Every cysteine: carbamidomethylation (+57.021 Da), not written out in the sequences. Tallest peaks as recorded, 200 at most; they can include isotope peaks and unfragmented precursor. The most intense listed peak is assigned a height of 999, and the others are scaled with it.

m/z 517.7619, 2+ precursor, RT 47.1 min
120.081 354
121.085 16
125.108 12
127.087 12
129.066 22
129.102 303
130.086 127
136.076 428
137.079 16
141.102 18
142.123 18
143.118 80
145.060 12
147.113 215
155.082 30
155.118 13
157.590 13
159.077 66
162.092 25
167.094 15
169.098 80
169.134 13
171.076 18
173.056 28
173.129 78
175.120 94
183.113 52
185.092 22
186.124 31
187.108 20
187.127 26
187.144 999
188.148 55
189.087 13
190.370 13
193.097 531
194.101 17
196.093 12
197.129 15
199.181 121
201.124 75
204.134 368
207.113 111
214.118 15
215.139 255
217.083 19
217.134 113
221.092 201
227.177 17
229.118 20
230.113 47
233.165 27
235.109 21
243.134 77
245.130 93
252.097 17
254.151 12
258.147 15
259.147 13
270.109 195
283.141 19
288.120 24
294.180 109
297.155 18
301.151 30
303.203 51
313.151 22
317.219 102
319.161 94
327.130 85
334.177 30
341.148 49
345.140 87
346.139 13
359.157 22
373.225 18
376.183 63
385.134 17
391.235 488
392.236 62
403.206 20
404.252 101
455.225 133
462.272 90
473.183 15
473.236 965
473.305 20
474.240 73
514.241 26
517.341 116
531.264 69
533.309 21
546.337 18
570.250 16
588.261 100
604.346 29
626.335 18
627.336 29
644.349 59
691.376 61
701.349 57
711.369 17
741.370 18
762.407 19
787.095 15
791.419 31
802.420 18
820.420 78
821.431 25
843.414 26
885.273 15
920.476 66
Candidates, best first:
1. GYIIDPGDGK (99%)
Theoretical neutral mass: 1033.5080 Da; Matched intensity: 43%; Backbone bonds with an ion: 8 of 9; From protein: DUF2147 domain-containing protein (TDE_1857, Q73LK5); Organism: Treponema denticola; Observed mass: 1033.509 Da
Ion assignments: y5 473.236 | a2 193.097 | Imm-Y 136.076 | y2 204.134 | y1-H2O 129.102 | y1 147.113 | b2 221.092 | int DPG 270.109 | y5-H2O 455.225 | y1-NH3 130.086 | y6 588.261 | y3 319.161 | int PGDG 327.130 | y5 M+1 474.240 | y4 376.183 | y7 701.349 | y2-H2O 186.124 | y3-H2O 301.151 | b3 334.177 | y4-NH3 359.157 | y2-NH3 187.108 | a2 M+1 194.101 | int DPGD 385.134 | Imm-Y M+1 137.079 | y6-H2O 570.250
Apparently also in the isolation window: TLESAAAPFK (2+, m/z 517.78): b2 215.139 | y2 294.180 | y3 391.235 | y4 462.272 | y5 533.309 | y6 604.346 | y7 691.376 | y8 820.420

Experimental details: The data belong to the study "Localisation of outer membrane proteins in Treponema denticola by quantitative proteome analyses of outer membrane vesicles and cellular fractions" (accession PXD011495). This one is from Treponema denticola ATCC 35405. Digestion enzyme: trypsin. For these measurements the instrument was Q Exactive and fragmentation was done by HCD.